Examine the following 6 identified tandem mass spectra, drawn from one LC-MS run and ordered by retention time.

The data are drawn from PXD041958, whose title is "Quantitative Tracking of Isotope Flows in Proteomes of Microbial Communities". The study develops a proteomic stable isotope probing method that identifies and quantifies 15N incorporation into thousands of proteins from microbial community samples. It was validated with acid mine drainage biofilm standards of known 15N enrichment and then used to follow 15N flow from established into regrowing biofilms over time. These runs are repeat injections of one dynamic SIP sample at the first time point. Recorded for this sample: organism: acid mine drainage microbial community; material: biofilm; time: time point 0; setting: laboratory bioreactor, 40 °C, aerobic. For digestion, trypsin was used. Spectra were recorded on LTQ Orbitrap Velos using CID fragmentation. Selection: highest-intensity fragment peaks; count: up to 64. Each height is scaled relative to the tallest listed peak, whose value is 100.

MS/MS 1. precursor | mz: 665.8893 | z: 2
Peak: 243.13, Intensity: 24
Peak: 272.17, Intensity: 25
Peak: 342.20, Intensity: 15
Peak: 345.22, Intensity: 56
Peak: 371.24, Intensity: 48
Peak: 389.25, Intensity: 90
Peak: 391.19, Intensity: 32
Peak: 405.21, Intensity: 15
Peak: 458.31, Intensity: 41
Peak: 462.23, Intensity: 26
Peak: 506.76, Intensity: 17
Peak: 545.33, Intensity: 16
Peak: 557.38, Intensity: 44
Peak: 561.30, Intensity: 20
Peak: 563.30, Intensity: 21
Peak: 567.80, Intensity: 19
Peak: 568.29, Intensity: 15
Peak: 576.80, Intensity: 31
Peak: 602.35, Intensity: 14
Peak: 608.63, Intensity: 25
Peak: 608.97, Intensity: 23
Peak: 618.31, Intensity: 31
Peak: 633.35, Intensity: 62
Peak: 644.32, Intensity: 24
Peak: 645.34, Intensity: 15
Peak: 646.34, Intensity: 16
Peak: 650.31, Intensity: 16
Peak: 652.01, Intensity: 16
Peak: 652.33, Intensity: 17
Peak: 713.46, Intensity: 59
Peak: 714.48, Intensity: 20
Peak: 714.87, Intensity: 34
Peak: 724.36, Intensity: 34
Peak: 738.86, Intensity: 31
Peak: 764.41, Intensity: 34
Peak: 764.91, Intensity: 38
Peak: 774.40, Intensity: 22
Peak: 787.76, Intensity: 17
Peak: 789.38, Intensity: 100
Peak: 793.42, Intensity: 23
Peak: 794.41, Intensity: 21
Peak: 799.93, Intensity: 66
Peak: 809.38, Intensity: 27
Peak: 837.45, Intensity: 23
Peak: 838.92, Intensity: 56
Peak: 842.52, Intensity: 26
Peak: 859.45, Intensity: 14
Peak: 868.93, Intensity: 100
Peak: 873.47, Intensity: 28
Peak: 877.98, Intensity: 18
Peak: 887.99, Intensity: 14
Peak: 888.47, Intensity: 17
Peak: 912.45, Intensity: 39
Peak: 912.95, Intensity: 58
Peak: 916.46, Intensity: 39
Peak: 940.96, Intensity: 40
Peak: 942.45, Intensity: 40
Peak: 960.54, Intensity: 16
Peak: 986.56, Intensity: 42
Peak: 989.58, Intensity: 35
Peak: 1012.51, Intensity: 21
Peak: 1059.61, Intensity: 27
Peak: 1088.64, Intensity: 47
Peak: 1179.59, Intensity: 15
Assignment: IQ[Deamidated]VFEGVVIGLR, probability 98%
Mass error: -1.2 ppm
Cleavages seen: 7 of 11
Peaks accounted for: {"b2": 243.13, "b3": 342.20, "y3": 345.22, "y4": 458.31, "y5": 557.38, "b5": 618.31, "y7": 713.46, "b7": 774.40, "y8": 842.52, "b8": 873.47, "b9": 986.56, "y9": 989.58, "y10": 1088.64}

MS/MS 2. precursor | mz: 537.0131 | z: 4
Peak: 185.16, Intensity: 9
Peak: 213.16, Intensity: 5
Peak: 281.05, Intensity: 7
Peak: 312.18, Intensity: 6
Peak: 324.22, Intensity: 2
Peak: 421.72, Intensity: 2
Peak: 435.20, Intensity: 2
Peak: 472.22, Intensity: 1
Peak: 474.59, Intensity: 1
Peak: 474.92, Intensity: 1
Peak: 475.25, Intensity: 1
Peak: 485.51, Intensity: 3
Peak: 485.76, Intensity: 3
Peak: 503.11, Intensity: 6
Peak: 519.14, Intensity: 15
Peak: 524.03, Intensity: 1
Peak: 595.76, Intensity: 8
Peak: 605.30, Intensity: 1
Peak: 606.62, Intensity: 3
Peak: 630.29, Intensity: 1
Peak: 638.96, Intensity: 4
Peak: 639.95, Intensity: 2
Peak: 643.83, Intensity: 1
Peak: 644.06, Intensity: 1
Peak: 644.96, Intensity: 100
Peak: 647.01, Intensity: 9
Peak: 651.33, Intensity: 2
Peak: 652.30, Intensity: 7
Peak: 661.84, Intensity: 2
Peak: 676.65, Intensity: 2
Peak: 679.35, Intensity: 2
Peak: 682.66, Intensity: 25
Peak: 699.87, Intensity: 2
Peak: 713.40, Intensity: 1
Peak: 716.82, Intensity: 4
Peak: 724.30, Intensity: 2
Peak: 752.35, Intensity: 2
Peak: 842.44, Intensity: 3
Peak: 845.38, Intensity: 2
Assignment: VIDKWAQ[Deamidated]ITEHVADEMMK, probability 99%
Mass error: -2.3 ppm
Cleavages seen: 9 of 17
Peaks accounted for: {"a2": 185.16, "b2": 213.16, "b7^2": 421.72, "y11^3": 435.20, "b12^3": 474.59, "y10^2": 595.76, "y15^3": 606.62, "y16^3": 644.96, "y11^2": 652.30, "b11^2": 661.84, "y17^3": 682.66, "b6": 713.40, "y12^2": 716.82, "y6": 724.30, "b7": 842.44, "y14^2": 845.38}

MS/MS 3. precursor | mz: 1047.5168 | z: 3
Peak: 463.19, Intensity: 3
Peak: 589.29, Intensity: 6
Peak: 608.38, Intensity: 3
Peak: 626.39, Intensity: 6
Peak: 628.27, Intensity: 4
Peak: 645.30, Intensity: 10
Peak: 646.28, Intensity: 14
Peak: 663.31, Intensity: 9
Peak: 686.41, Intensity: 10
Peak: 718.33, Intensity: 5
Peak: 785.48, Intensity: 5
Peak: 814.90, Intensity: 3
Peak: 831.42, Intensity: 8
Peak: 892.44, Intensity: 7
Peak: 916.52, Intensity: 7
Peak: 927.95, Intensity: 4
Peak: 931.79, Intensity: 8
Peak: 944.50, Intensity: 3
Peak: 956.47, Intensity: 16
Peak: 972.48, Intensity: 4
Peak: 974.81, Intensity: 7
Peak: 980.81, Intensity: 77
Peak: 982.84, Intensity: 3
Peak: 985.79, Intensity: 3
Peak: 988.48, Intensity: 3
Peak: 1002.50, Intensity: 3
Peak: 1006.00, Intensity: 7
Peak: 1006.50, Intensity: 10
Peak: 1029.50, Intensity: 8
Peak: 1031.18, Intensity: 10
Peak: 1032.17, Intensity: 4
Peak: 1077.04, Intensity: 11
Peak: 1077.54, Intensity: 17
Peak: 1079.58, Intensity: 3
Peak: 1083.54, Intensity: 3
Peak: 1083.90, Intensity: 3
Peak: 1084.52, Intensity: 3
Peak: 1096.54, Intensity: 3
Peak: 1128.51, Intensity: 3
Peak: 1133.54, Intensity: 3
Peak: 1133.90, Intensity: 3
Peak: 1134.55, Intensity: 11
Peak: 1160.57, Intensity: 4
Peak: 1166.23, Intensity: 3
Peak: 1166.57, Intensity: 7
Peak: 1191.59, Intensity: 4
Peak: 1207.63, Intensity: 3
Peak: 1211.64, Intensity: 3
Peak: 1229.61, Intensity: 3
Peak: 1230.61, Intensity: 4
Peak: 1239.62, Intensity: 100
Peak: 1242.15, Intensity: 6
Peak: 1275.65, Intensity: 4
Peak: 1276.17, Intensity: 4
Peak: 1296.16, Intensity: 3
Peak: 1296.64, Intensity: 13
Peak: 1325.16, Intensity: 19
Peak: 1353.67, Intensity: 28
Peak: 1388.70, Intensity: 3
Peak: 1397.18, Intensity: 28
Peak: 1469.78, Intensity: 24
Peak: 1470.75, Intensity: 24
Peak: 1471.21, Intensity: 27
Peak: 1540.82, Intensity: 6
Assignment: TVFSGGNPLN[Deamidated]AAVGAGVLTLGDSHGGAIEQCAR, probability 90%
Mass error: -2.3 ppm
Cleavages seen: 13 of 32
Peaks accounted for: {"b7-H2O": 645.30, "b7-NH3": 646.28, "b7": 663.31, "y18^2": 892.44, "y19^2": 927.95, "y30^3": 931.79, "y20^2": 956.47, "y31^3": 980.81, "b10": 988.48, "y21^2": 1006.00, "y21^2 M+1": 1006.50, "y23^2": 1077.04, "y23^2 M+1": 1077.54, "y11": 1128.51, "y24^2": 1134.55, "b13": 1229.61, "y26-H2O^2": 1230.61, "y26^2": 1239.62, "y27^2": 1296.64, "y28^2": 1325.16, "y29^2": 1353.67, "y30^2": 1397.18}

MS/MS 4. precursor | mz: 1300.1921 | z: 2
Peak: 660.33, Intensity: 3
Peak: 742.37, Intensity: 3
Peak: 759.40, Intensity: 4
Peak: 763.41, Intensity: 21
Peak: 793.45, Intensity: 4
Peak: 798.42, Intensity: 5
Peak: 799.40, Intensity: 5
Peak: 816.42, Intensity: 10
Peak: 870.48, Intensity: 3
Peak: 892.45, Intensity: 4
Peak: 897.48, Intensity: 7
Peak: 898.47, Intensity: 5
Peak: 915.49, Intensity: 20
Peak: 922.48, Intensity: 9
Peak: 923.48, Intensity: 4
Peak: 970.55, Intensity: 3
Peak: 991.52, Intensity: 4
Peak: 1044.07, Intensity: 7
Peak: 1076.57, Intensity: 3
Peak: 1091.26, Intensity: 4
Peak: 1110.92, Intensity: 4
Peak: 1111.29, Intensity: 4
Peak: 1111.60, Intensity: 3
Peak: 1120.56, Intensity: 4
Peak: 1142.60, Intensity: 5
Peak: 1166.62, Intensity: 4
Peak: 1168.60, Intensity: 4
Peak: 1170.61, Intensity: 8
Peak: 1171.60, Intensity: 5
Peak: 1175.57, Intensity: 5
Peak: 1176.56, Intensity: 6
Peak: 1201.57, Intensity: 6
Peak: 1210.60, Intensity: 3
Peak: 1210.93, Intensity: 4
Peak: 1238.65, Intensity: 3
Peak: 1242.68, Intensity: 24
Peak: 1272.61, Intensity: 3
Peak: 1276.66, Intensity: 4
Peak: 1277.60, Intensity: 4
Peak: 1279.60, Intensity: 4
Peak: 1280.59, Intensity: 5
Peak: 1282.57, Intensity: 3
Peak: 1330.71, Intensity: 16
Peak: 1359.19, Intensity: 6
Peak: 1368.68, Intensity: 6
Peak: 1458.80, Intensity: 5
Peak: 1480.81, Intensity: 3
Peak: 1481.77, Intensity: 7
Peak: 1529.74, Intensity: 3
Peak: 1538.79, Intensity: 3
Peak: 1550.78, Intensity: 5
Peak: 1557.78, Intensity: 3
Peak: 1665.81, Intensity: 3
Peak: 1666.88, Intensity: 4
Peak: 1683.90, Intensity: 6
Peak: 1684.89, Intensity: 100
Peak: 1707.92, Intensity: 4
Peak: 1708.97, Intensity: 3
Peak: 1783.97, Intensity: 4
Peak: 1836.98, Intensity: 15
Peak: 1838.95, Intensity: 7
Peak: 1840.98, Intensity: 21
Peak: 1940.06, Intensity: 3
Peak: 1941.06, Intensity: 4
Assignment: DGQLVFVGVPEKPIEVQ[Deamidated]PFAMIGK, probability 99%
Mass error: -2.7 ppm
Cleavages seen: 13 of 23
Peaks accounted for: {"b6": 660.33, "b7-NH3": 742.37, "b7": 759.40, "y7": 763.41, "b8-H2O": 798.42, "b8-NH3": 799.40, "b8": 816.42, "y8": 892.45, "b9-H2O": 897.48, "b9-NH3": 898.47, "b9": 915.49, "y9": 991.52, "y19^2": 1044.07, "b20^2": 1076.57, "y10": 1120.56, "y23^2": 1242.68, "y12": 1330.71, "y13": 1458.80, "y15-H2O": 1666.88, "y15": 1684.89, "b16": 1707.92, "y16": 1783.97, "b17": 1836.98, "y17": 1840.98, "y18": 1940.06, "y18 M+1": 1941.06}

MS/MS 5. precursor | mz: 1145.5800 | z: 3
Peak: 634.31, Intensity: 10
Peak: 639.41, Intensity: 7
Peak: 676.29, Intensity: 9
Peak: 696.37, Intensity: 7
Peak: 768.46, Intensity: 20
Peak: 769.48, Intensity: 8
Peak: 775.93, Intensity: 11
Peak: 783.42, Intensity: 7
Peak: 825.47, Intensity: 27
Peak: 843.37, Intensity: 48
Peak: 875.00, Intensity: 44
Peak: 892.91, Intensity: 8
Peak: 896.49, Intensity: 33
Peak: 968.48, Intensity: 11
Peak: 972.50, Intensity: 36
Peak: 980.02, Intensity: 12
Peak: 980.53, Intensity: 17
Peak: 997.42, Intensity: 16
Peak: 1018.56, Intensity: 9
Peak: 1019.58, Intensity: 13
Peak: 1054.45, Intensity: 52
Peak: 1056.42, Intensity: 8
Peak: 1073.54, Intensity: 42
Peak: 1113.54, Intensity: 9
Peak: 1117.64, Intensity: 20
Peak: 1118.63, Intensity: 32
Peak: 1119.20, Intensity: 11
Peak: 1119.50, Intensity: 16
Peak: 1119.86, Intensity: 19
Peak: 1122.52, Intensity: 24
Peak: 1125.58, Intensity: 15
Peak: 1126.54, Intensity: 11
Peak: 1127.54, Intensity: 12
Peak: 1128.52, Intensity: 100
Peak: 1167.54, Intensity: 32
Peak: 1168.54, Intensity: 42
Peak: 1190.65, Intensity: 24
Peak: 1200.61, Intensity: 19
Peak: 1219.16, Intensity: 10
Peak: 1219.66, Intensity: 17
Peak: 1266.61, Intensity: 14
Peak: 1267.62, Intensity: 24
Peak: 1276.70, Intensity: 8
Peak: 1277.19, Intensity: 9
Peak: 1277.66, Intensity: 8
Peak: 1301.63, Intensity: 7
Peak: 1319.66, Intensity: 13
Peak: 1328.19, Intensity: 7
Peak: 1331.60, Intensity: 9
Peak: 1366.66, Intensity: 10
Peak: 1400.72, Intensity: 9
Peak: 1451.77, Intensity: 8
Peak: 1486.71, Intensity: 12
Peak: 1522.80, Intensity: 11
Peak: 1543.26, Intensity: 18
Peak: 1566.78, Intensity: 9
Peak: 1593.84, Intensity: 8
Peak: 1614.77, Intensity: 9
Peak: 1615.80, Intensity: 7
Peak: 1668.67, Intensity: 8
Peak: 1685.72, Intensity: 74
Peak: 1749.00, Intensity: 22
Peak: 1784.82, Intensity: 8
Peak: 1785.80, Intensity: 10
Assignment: KAGGVILEPIMNVEVVVPEEYLGDTM[Oxidation]GDLSSR picked at isotope +1, probability 90%
Cleavages seen: 12 of 31
Peaks accounted for: {"y6": 634.31, "b7": 639.41, "b8": 768.46, "b15^2": 775.93, "b16^2": 825.47, "y15^2": 843.37, "b17^2": 875.00, "y16^2": 892.91, "y9": 997.42, "y10": 1054.45, "b21-NH3^2": 1125.58, "y11": 1167.54, "y11 M+1": 1168.54, "b22^2": 1190.65, "b23^2": 1219.16, "b23^2 M+1": 1219.66, "b26^2": 1400.72, "b14": 1451.77, "b28^2": 1486.71, "b29^2": 1543.26, "y15-NH3": 1668.67, "y15": 1685.72, "b17": 1749.00, "y16": 1784.82}

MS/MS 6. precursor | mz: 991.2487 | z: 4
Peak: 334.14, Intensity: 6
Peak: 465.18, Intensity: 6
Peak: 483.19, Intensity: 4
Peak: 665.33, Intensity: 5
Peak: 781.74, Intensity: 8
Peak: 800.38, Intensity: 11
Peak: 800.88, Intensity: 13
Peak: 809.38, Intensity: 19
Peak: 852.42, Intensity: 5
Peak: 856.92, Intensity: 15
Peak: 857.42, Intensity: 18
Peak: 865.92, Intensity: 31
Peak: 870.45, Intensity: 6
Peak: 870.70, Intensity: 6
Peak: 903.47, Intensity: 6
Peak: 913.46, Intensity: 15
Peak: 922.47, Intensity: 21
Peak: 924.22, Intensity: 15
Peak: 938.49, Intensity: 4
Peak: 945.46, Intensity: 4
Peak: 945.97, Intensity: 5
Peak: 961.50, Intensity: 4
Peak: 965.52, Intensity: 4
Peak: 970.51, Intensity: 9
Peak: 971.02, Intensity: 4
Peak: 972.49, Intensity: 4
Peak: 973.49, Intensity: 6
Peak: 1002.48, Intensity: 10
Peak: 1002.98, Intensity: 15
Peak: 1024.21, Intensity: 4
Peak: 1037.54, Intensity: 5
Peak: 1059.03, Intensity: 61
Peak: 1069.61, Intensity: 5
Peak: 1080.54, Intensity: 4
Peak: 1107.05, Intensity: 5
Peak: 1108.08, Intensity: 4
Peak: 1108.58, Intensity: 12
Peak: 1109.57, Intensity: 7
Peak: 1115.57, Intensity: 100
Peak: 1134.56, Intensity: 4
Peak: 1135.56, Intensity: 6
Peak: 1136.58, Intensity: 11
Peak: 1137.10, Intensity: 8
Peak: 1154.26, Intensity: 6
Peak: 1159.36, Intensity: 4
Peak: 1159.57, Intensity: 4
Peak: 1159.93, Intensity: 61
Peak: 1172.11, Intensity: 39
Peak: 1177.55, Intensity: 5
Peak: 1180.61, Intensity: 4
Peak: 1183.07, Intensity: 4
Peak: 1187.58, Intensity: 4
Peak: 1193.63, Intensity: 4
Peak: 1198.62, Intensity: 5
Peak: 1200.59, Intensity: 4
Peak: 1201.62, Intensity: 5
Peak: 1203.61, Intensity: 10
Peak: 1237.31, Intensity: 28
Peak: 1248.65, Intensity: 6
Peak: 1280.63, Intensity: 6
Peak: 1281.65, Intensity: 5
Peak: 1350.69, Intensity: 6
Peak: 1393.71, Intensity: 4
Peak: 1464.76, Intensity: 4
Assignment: SYTMPFYSGIKDGGLIIINDDIELLTEEEKEDLAK picked at isotope +2, probability 90%
Cleavages seen: 10 of 34
Peaks accounted for: {"b3-H2O": 334.14, "b4-H2O": 465.18, "b4": 483.19, "PFYSGI internal": 665.33, "y20^3": 781.74, "b15-H2O^2": 800.38, "b15-NH3^2": 800.88, "b15^2": 809.38, "b16-H2O^2": 856.92, "b16-NH3^2": 857.42, "b16^2": 865.92, "b17-H2O^2": 913.46, "b17^2": 922.47, "y25^3": 938.49, "y16^2": 945.46, "b18-NH3^2": 970.51, "y17^2": 1002.48, "y17^2 M+1": 1002.98, "y28^3": 1024.21, "y18^2": 1059.03, "y19-NH3^2": 1107.05, "y19^2": 1115.57, "y31^3": 1159.93, "y20^2": 1172.11, "y32^3": 1203.61, "y33^3": 1237.31, "y22-NH3^2": 1248.65}